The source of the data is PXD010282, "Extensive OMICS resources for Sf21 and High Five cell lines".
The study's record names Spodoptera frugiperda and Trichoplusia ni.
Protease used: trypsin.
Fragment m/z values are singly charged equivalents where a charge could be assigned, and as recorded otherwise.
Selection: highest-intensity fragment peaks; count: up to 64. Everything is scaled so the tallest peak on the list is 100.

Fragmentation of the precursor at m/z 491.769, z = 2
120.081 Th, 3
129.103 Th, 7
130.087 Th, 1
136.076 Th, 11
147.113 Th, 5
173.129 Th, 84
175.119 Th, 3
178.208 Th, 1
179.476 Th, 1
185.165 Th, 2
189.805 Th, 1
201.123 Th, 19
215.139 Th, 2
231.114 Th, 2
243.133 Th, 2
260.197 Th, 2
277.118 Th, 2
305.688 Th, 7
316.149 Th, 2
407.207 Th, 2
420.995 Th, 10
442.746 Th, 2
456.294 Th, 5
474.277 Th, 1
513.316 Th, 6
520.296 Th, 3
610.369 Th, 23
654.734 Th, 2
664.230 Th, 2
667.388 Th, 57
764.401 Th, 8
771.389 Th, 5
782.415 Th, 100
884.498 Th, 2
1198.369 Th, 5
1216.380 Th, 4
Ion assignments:
782.415,y8
173.129,a2
667.388,y7
610.369,y6
201.123,b2
764.401,y8-H2O
305.688,y6(2+)
513.316,y5
456.294,y4
175.119,y1
316.149,b3
Best candidate: TVDGPGPLAR (very strong, 99%)
Mods: none
Formula: C42H71N13O14
Calculated mass: 981.5243 Da
Bond coverage: 6 of 9
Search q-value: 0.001